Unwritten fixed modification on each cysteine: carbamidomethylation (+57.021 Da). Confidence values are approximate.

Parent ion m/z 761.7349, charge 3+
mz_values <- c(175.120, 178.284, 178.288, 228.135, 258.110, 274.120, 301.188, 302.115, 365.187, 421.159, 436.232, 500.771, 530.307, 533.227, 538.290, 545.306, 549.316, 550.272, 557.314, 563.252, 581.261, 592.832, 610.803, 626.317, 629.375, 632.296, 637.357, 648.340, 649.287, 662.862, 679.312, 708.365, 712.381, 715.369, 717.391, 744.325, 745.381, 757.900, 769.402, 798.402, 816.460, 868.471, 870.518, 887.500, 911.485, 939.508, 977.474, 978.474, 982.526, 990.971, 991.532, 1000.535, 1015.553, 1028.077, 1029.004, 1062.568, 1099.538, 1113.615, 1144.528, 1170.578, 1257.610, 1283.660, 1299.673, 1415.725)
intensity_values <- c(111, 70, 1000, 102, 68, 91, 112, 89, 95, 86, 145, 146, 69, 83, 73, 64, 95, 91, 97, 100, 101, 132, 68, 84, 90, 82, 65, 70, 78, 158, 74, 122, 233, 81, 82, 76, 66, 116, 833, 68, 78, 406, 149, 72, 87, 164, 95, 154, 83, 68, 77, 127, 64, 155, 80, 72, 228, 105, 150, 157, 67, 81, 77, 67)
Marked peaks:
175.12	y1
436.23	y3
549.32	y4
712.38	y5
769.40	y6
868.47	y7
939.51	y8
1099.54	y9
550.27	y9^2
1170.58	y10
1283.66	y11
715.37	b7
1000.54	b10
1113.62	b11
1415.73	b14
626.32	b6-H2O
798.40	b8-H2O
911.49	b9-H2O
982.53	b10-H2O
228.14	internal AVG
Top candidate: TDTVNLATIAIACAVGYLNFR 99%
Molecular formula: C101H163N27O31S
Precursor mass error: +4.4 ppm
Bond coverage: 11 of 20
Protein: Uncharacterized GST-like protein YibF (yibF, P0ACA1)
Observed mass: 2282.183 Da

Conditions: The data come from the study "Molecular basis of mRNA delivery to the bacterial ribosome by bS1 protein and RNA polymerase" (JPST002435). Organism(s): Escherichia coli. The study examines how the 30S ribosomal subunit is recruited to mRNAs by ribosomal protein bS1 and RNA polymerase, combining cryo-EM, single-molecule fluorescence and whole-cell cross-linking mass spectrometry. These runs are peptide size-exclusion fractions of one cross-linked E. coli sample enriched by RNA polymerase (RpoB) pull-down, each injected once or twice. Sample details: fraction: peptide SEC fraction 8. Digested with trypsin. Spectra from Orbitrap Fusion Lumos, fragmentation method HCD.